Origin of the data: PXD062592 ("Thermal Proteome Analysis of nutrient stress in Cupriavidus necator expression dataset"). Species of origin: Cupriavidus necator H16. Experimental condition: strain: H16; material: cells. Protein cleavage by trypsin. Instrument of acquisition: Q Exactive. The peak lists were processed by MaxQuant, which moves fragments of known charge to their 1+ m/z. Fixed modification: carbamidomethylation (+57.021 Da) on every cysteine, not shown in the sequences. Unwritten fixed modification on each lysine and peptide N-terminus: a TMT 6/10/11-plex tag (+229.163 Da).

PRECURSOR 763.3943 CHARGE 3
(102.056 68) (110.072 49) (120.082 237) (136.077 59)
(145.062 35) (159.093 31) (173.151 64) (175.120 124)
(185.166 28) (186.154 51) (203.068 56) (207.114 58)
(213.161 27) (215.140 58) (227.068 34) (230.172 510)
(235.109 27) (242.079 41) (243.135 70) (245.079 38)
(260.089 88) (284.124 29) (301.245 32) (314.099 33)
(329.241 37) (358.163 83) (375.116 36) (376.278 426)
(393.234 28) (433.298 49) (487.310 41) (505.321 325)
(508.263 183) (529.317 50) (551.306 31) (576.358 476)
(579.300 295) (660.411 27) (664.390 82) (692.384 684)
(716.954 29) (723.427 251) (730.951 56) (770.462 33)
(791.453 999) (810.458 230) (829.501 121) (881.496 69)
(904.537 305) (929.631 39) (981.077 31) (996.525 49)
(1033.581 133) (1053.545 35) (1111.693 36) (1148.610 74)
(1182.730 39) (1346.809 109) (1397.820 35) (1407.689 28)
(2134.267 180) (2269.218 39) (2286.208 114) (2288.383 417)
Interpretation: YDALVLEDSGDASFAEK (high)
PTMs: only the fixed ones | Molecular formula: C96[13C]8H160N20[15N]2O35 | Share of listed intensity explained: 77% | Bonds covered: 16 of 16 | Protein: ATP synthase subunit beta (atpD, Q0K5M7) | Position in protein: 27-43 | Organism: Cupriavidus necator | Order not shown by the fragments: none
Peak annotations: imm(E) at 102.06, imm(F) at 120.08, imm(Y) at 136.08, internal-SG at 145.06, internal-LV-CO at 185.17, internal-DS at 203.07, internal-SF-CO at 207.11, internal-LV at 213.16, internal-LE-CO at 215.14, internal-ED-H2O at 227.07, tag ion at 230.17, internal-SF at 235.11, internal-DSG-H2O at 242.08, internal-LE at 243.14, internal-ED at 245.08, internal-DSG at 260.09, internal-LED at 358.16, internal-DSGD at 375.12, y1 at 376.28, b1 at 393.23, y2-H2O at 487.31, y2 at 505.32, b2 at 508.26, a3 at 551.31, y3 at 576.36, b3 at 579.30, a4 at 664.39, b4 at 692.38, y4 at 723.43, b5 at 791.45, y5 at 810.46, y6 at 881.50, b6 at 904.54, y7 at 996.53, b7 at 1033.58, y8 at 1053.55, b8 at 1148.61, b11 at 1407.69